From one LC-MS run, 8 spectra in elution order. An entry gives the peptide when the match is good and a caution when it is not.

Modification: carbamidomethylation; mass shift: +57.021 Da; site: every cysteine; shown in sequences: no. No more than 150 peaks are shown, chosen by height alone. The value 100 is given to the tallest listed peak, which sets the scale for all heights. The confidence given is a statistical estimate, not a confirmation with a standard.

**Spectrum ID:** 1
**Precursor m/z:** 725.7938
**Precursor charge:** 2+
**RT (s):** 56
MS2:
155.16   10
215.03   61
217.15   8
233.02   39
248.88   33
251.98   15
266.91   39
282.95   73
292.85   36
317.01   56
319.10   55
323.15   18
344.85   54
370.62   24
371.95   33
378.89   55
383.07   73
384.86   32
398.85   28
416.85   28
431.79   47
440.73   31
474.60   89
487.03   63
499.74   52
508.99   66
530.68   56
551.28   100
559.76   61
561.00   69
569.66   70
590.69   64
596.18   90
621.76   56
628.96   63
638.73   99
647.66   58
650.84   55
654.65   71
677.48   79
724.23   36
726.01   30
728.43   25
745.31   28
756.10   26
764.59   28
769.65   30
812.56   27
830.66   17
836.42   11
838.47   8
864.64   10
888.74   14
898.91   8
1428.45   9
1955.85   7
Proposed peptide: unassigned

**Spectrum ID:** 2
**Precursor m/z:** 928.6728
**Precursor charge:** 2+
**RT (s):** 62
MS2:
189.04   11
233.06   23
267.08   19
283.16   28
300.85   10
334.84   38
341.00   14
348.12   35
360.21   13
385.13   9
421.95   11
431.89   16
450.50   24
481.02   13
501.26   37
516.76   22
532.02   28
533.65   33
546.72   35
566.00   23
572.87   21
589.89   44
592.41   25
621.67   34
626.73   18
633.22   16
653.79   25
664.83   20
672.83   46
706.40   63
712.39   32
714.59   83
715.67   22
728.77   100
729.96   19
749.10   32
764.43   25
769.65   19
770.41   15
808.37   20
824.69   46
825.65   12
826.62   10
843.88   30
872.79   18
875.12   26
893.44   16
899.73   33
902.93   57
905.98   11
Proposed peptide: no peptide assigned

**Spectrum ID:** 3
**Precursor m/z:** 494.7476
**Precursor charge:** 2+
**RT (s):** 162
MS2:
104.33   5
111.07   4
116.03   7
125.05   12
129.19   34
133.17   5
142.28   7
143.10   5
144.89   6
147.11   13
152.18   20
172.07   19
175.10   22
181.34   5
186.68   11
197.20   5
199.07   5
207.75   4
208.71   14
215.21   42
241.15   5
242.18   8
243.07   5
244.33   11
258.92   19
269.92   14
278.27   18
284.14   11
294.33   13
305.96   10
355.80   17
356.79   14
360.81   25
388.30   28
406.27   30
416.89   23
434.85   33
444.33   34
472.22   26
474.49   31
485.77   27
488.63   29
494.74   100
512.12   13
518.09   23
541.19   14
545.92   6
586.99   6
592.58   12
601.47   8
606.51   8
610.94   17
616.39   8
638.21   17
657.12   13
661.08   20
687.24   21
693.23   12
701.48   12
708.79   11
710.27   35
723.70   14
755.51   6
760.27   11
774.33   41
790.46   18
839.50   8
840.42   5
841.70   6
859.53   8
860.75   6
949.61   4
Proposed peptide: none found

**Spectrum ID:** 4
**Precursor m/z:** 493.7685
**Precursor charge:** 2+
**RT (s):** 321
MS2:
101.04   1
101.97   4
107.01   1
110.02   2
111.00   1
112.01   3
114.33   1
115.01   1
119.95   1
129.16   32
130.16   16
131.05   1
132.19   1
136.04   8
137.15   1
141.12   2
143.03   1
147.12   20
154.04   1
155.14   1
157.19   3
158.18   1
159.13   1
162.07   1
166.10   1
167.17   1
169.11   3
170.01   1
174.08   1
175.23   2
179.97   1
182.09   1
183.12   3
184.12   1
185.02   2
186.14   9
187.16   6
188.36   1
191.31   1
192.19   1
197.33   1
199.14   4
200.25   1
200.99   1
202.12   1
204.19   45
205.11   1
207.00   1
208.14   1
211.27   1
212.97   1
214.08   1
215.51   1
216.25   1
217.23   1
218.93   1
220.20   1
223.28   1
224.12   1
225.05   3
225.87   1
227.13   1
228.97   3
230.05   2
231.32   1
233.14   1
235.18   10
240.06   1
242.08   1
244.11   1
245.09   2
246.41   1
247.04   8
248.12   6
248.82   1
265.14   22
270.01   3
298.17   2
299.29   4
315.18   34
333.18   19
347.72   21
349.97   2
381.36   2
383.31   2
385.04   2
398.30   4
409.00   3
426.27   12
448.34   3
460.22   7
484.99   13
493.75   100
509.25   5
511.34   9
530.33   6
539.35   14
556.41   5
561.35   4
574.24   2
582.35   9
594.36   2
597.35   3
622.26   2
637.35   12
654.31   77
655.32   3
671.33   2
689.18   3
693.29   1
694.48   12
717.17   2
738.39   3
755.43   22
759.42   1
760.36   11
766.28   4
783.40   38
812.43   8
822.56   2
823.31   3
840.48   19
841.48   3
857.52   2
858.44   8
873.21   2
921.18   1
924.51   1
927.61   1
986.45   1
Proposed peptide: EYPHIVTK [fairly high, 95%]
Chemical formula: C46H71N11O13 | Backbone bonds with an ion: 5 of 7 | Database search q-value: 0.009
Peak identities: 129.16 (y_1-18) | 265.14 (a_2) | 347.72 (y_6^2) | 147.12 (y_1) | 840.48 (b_7) | 484.99 (parent-18^2) | 694.48 (y_6) | 136.04 (imm. Y) | 812.43 (a_7) | 460.22 (y_4) | 509.25 (b_4-18) | 101.97 (a_1) | 299.29 (y_5^2) | 597.35 (y_5) | 841.48 (b_7 isotope) | 857.52 (y_7) | 822.56 (b_7-18) | 622.26 (b_5-18) | 110.02 (imm. H)

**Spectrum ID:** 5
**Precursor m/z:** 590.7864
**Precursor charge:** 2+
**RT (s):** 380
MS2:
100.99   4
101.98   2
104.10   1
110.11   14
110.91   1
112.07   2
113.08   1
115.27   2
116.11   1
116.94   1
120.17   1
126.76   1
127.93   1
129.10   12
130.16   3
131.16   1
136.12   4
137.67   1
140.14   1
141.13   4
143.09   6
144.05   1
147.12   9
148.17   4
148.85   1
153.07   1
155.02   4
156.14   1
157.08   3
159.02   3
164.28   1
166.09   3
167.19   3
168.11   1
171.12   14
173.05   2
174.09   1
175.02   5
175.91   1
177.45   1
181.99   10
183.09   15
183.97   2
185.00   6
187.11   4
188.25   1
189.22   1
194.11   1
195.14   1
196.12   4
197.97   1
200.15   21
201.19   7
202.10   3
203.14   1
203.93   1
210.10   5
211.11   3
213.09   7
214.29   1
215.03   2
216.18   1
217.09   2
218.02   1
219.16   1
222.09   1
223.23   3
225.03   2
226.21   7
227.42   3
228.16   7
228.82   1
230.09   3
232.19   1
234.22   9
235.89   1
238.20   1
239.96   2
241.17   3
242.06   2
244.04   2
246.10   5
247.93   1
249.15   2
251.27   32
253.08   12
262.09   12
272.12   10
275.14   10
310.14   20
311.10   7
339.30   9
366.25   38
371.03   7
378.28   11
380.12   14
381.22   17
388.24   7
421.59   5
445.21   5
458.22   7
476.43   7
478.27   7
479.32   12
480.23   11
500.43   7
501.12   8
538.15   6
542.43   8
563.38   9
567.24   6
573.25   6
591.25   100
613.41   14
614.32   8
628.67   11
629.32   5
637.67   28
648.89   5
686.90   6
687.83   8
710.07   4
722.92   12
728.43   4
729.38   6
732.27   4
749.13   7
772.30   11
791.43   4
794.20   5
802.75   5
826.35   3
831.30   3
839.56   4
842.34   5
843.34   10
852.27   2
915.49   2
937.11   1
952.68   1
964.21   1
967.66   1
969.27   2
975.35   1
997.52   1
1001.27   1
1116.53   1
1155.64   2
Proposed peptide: no peptide assigned

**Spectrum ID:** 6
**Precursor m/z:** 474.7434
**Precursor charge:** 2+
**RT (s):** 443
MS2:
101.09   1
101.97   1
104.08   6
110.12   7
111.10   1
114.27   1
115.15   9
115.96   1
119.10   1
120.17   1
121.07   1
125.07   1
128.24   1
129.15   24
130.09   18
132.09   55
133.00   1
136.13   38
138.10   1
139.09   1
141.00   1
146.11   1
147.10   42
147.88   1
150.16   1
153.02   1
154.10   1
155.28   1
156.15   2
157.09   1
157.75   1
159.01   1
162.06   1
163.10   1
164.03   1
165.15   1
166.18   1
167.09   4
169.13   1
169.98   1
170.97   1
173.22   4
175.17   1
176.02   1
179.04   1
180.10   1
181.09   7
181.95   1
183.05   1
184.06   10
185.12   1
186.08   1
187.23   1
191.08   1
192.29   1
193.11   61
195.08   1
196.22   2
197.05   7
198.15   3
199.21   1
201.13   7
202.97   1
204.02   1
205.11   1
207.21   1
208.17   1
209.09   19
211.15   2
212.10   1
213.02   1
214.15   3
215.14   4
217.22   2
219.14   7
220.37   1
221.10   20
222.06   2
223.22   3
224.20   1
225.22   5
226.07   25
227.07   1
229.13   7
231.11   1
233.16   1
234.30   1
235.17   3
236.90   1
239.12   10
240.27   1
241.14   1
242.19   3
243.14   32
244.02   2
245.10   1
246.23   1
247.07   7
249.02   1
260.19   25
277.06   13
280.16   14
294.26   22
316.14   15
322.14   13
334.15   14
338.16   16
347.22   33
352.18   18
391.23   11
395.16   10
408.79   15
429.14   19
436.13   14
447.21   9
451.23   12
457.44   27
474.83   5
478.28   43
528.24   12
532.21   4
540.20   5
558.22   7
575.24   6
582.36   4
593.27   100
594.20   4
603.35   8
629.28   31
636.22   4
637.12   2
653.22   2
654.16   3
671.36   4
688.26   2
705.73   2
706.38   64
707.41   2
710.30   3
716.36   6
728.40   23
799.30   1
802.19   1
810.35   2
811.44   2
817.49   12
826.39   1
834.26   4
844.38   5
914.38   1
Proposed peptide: NQIDMSLK [high, 99%]
Chemical formula: C39H69N11O14S | Backbone bonds with an ion: 6 of 7 | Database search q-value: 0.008
Peak identities: 593.27 (y_5) | 706.38 (y_6) | 478.28 (y_4) | 147.10 (y_1) | 347.22 (y_3) | 243.14 (b_2) | 226.07 (b_2-17) | 260.19 (y_2) | 129.15 (y_1-18) | 338.16 (b_3-18) | 817.49 (y_7-17) | 104.08 (imm. M) | 575.24 (y_5-18) | 225.22 (b_2-18) | 594.20 (y_5 isotope) | 671.36 (b_6-18) | 215.14 (a_2) | 242.19 (y_2-18) | 707.41 (y_6 isotope)

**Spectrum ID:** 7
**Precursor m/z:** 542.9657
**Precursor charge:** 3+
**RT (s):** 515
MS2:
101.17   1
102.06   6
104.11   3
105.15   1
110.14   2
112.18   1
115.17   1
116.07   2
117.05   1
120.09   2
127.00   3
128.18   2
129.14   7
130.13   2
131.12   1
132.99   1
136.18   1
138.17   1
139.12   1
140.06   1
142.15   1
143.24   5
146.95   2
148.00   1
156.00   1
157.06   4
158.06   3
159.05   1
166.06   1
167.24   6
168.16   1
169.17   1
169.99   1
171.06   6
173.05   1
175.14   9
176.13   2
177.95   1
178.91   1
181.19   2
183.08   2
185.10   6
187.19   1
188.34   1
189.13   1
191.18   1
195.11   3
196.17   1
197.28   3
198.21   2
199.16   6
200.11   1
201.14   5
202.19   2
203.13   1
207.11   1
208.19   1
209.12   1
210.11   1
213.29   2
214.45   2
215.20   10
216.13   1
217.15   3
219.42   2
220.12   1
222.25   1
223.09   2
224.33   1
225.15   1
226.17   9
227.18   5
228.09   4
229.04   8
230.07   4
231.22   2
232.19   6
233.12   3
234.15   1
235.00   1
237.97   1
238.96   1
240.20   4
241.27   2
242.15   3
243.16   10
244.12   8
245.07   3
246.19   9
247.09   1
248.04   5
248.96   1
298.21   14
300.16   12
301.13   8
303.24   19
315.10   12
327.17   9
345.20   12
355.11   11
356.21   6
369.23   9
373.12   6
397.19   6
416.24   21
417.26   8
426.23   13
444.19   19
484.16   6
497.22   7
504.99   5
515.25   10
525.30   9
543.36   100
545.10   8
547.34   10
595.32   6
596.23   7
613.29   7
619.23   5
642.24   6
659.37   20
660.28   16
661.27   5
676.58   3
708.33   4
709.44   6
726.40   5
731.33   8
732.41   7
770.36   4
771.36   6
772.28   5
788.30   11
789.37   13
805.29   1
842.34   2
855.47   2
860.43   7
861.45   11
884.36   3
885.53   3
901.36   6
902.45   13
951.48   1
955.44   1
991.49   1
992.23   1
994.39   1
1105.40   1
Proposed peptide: EKNQLILENEALGR [high, 99%]
Chemical formula: C69H119N21O24 | Backbone bonds with an ion: 8 of 13 | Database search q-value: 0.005
Peak identities: 416.24 (y_4) | 659.37 (y_6) | 345.20 (y_3) | 788.30 (y_7) | 327.17 (y_3-18) | 175.14 (y_1) | 417.26 (y_4 isotope) | 613.29 (b_5) | 595.32 (b_5-18) | 102.06 (a_1) | 901.36 (y_8) | 232.19 (y_2) | 726.40 (b_6) | 157.06 (y_1-18) | 770.36 (y_7-18) | 240.20 (b_2-18)

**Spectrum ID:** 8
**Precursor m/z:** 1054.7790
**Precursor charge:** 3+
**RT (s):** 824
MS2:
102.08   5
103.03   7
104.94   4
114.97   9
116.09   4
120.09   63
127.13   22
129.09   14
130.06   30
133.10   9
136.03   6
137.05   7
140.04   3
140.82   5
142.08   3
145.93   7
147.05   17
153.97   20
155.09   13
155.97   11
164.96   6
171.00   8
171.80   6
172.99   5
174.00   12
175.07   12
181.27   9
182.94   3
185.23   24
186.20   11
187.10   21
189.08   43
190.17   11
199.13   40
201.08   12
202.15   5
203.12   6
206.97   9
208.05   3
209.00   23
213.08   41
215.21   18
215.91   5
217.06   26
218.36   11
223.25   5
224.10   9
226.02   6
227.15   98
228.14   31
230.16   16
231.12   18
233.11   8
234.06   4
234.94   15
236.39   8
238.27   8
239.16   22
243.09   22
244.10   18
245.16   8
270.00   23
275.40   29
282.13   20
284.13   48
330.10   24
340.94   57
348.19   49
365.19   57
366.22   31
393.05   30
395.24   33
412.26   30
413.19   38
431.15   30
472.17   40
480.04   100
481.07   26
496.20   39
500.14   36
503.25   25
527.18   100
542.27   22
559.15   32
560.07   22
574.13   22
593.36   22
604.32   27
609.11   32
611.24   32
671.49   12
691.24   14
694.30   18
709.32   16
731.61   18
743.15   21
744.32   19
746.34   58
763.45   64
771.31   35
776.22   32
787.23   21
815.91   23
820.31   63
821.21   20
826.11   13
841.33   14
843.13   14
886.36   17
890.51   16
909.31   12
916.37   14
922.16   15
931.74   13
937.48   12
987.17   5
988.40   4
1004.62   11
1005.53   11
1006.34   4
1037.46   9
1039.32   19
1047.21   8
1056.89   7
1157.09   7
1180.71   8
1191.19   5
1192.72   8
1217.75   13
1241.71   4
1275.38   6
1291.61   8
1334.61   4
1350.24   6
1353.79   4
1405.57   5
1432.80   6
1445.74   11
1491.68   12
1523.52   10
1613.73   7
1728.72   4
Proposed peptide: no reliable match

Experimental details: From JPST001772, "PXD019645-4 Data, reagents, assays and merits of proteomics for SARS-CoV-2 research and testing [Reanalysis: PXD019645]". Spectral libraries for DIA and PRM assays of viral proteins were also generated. The peptides result from digestion with trypsin. Note that the instrument was Orbitrap Fusion Lumos. Fragment m/z values are accurate only to about 0.5.